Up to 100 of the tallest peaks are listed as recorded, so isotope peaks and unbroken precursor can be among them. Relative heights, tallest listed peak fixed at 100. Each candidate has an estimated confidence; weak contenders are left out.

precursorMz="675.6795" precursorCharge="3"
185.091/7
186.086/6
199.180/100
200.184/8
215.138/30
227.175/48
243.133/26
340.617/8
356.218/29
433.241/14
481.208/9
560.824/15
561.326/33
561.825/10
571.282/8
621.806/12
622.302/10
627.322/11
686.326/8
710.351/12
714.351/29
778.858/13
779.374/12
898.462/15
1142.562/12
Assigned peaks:
y5	433.241
y6 +H(+57.02)	627.322
y7 +S	714.351
y9 +AI	898.462
y12++ +GAD	571.282
y13++ +T	621.806
y14++ +E	686.326
y16++ +AN	778.858
b2 +LI	227.175
b3 +E	356.218
a2	199.180
int(AN)	186.086
int(IE-CO)	215.138
int(IE)	243.133
a2 iso1	200.184
y13++ iso1	622.302
Assignment: LIEIANETGADAISH(+57.02)GATGK
Probability correct: 0.75
Observed mass: 2024.017 Da

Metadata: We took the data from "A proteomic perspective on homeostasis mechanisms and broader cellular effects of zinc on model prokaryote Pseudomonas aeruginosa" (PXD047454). The material is from Pseudomonas aeruginosa PAO1. Peptides were produced with trypsin as the protease. Acquisition instrument: Q Exactive.